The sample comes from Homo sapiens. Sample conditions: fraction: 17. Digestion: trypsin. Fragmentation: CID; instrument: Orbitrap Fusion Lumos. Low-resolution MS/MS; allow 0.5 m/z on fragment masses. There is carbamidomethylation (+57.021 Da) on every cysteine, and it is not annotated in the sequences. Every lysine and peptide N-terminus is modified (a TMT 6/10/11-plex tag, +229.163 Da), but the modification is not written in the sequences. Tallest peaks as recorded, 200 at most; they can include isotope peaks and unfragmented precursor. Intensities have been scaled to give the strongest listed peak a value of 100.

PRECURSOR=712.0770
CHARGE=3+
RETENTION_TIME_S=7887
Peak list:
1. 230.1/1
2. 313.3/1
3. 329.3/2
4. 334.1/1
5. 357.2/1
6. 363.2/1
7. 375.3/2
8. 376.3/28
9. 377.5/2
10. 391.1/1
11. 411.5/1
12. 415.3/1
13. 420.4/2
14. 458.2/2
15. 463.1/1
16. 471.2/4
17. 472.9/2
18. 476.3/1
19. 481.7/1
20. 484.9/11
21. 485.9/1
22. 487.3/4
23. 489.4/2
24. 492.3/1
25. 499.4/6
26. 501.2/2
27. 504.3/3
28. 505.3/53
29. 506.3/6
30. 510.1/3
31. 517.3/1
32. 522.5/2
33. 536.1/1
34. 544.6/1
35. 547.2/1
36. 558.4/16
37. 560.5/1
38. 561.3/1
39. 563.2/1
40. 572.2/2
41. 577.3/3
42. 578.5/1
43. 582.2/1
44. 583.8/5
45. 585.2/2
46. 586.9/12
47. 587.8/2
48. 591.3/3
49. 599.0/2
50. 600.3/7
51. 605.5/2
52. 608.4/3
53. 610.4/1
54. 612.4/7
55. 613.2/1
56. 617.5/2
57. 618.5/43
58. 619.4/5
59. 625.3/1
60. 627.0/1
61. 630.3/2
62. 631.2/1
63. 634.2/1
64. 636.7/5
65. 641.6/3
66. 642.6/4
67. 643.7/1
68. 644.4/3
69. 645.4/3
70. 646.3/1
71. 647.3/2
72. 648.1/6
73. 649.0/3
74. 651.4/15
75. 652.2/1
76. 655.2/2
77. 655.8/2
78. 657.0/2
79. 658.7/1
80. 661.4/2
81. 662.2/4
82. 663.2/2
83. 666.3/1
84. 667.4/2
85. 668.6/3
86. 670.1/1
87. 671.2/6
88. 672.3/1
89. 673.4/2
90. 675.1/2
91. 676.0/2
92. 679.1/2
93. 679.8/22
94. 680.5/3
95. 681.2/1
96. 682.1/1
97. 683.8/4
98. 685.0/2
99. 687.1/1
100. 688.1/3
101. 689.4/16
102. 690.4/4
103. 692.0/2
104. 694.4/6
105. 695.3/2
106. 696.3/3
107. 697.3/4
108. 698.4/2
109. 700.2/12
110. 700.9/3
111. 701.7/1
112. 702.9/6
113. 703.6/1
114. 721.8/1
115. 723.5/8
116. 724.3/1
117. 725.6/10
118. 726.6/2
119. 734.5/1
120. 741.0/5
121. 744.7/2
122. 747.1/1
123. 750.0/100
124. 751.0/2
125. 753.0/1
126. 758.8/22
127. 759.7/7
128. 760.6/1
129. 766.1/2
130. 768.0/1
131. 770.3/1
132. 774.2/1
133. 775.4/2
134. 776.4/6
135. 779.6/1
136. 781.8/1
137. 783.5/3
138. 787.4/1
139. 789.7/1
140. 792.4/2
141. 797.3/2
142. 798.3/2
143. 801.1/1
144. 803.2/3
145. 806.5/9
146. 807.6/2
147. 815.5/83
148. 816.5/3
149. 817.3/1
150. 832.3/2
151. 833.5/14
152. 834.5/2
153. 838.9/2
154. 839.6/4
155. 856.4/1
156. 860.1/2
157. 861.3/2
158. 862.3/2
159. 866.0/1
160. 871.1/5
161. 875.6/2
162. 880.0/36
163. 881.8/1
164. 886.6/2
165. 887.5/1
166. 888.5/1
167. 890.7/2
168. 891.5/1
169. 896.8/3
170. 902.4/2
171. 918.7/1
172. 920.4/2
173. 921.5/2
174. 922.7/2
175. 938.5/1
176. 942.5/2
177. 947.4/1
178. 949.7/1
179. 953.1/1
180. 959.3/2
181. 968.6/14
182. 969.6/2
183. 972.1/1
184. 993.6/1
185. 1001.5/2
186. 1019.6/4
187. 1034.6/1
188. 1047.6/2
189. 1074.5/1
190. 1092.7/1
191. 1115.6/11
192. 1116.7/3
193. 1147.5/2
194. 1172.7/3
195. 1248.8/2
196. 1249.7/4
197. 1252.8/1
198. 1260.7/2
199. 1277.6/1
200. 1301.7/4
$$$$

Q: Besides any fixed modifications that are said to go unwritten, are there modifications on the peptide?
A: No reportable modification.

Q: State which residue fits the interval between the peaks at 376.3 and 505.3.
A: Delta = 129.0; match: glutamate (E) (residue mass 129.0).

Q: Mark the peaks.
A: 376.3 = y1 | 505.3 = y2 | 618.5 = y3 | 689.4 = y4 | 776.4 = y5 | 833.5 = y6 | 1019.6 = y8 | 583.8 = y9 2+ | 499.4 = b3 | 612.4 = b4 | 725.6 = b5 | 839.6 = b6 | 968.6 = b7 | 484.9 = b7 2+ | 1115.6 = b8 | 558.4 = b8 2+ | 1172.7 = b9 | 586.9 = b9 2+ | 1301.7 = b10 | 651.4 = b10 2+ | 679.8 = b11 2+ | 758.8 = b13 2+ | 815.5 = b14 2+ | 880.0 = b15 2+ | 487.3 = y2-H2O | 750.0 = b13-H2O 2+ | 806.5 = b14-H2O 2+ | 377.5 = y1 isotope | 506.3 = y2 isotope | 613.2 = b4 isotope | 619.4 = y3 isotope | 690.4 = y4 isotope | 726.6 = b5 isotope | 834.5 = y6 isotope | 969.6 = b7 isotope | 1116.7 = b8 isotope

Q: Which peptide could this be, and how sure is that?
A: VAVILNEFGEGSALEK (prob. 0.99)

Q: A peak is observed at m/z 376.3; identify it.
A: m/z: 376.3 | Ion: y1 | Description: the last residue (K), charge 1+

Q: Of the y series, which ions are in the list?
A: y1, y2, y3, y4, y5, y6, y8 and y9.